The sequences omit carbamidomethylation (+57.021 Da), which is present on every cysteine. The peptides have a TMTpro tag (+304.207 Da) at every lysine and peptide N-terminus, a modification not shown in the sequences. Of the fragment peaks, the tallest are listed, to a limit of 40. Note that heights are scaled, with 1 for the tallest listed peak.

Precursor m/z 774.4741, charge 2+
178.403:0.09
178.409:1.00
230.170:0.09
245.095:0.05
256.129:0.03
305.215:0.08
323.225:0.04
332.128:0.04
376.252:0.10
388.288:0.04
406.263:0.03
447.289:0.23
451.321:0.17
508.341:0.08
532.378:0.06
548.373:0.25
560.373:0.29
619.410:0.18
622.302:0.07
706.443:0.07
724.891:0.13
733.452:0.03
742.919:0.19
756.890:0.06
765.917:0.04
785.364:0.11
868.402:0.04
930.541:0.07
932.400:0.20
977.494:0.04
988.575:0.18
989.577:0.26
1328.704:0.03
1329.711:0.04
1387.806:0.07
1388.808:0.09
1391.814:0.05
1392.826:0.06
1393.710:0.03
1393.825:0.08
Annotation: {"256.129": "internal PSA", "305.215": "intact tag", "376.252": "b1", "447.289": "b2", "451.321": "y1", "532.378": "a3", "560.373": "b3", "619.410": "y3", "733.452": "y4", "988.575": "y7"}
Peptide call: AAIPSANPAK
How sure: high, 98%
Precursor mass error: +0.5 ppm
Bond coverage: 6 of 9
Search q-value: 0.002
Species: Homo sapiens
Observed mass: 1546.934 Da

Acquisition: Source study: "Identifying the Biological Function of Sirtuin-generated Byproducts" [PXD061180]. This one is from Homo sapiens. Sample conditions: strain: HCT116; material: cell lysate; extract: soluble fraction after 48-58 °C heat gradient; multiplexed treatments: water control, O-acetyl-ADP-ribose, ADP-ribose, nicotinamide, NAD, AMP (1 mM each). enzyme=trypsin. The measurements used Orbitrap Fusion Lumos as the mass spectrometer and HCD for fragmentation.